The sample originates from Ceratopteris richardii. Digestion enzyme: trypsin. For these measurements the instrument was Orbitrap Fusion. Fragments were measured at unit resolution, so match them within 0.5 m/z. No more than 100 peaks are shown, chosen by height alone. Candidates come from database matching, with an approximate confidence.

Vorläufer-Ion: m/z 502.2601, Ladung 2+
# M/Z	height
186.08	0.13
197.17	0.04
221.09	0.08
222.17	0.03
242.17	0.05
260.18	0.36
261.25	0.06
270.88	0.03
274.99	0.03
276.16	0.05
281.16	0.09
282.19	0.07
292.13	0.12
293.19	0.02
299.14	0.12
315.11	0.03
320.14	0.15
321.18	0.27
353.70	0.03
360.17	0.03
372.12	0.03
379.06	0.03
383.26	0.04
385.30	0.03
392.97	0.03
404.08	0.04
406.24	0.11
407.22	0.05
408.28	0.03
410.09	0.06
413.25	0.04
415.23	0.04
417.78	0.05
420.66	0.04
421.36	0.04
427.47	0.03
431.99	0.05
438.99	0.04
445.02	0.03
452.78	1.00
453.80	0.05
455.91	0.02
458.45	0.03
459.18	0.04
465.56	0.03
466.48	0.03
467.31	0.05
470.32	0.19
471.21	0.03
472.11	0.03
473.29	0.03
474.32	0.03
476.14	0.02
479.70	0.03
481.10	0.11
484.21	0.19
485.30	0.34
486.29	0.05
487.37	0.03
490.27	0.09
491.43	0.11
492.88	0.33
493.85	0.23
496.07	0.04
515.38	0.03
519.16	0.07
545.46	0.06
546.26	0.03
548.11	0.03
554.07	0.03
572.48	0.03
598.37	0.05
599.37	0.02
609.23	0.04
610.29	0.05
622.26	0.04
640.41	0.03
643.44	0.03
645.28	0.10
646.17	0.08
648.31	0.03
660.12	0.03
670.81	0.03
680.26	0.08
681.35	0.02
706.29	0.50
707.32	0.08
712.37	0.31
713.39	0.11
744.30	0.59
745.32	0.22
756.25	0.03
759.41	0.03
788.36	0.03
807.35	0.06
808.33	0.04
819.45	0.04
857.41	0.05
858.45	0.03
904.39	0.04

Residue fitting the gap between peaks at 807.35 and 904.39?
The match is proline (P): gap 97.04, residue mass 97.05.

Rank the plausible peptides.
VPM(ox)DIGDIK
Reliability: 0.99
Other contenders: none close

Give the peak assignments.
- 197.17: b2
- 260.18: y2
- 452.78: y8++
- 459.18: b4
- 492.88: prec-H2O++
- 744.30: b7
- 745.32: b7 13C
- 807.35: y7
- 808.33: y7 13C
- 857.41: b8
- 858.45: b8 13C
- 904.39: y8

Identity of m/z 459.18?
m/z 459.18, ion b4, the first 4 residues (VPMD), charge 1+.

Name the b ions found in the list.
b2, b4, b7 and b8.